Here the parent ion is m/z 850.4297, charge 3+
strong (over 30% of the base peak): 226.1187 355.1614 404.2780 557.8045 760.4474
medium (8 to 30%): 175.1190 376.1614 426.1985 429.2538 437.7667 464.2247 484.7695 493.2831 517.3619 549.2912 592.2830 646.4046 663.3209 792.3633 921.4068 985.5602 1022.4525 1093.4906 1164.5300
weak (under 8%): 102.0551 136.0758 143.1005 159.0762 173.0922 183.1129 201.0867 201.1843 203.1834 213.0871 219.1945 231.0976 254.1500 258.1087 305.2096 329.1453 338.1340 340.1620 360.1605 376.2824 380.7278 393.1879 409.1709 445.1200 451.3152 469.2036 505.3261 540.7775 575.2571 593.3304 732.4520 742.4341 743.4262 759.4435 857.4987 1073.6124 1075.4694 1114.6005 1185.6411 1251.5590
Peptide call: (+304.21)-VIENPQEALSAATEEAQAW(+31.99)R
Chance of being right: 0.90
Formula: C102[13C]7H173N30[15N]O39
Error: -1.5 ppm
Bonds covered: 19 of 19
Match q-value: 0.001
Source protein: Growth factor receptor-bound protein 7 (Grb7, Q9QZC5)
Order not shown by the fragments: none
Interpreted peaks: b(4) = 760.4474; b(1) = 404.2780; PQ internal = 226.1187; PQE internal = 355.1614; b(3) = 646.4046; b(2) = 517.3619; y(8) = 1022.4525; y(5) = 663.3209; y(6) = 792.3633; y(9) = 1093.4906; y(7) = 921.4068; y(2)-NH3 = 376.1614; y(3) = 464.2247; y(4) = 592.2830; b(6) = 985.5602; PQEA internal = 426.1985; y(1) = 175.1190; y(10) = 1164.5300; y(11) = 1251.5590; b(8) = 1185.6411; b(7) = 1114.6005; y(2) = 393.1879; TE-H2O internal = 213.0871; ENPQ internal = 469.2036; b(4)-NH3 = 743.4262; cleaved tag = 305.2096; QE internal = 258.1087; a(4) = 732.4520; E immonium = 102.0551; b(5) = 857.4987; b(4)-H2O = 742.4341; a(1) = 376.2824; NPQ internal = 340.1620; QEA internal = 329.1453; EA internal = 201.0867; y(9)-H2O = 1075.4694; y(4)-NH3 = 575.2571; TE internal = 231.0976; AT internal = 173.0922; SA internal = 159.0762

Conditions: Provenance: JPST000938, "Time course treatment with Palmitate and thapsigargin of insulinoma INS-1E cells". The sample was prepared from Rattus rattus. Sample conditions: material: INS-1E insulinoma cells; strain: INS-1E. Digestion was done with trypsin. Fragmentation: HCD; instrument: LTQ Orbitrap Velos.